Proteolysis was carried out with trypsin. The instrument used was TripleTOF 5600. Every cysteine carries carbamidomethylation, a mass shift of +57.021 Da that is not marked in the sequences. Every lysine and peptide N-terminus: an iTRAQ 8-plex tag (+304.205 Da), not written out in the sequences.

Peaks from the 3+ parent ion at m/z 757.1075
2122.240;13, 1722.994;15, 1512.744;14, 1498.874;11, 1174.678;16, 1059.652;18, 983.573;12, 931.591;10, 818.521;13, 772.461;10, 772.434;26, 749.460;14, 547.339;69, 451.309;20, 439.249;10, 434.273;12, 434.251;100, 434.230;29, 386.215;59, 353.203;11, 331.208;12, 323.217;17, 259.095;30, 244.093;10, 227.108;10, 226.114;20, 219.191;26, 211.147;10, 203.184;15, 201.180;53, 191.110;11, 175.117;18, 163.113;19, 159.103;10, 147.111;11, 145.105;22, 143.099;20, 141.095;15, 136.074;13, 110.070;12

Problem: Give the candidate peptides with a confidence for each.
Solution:
1. EIPQPLIDQLKPGGR (high)

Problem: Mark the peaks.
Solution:
  175.117 y1
  244.093 internal DQ
  386.215 y4
  434.251 b1
  547.339 b2
  749.460 y11^2
  772.461 b4
  818.521 y5
  931.591 y6
  1059.652 y7
  1174.678 y8
  1722.994 y13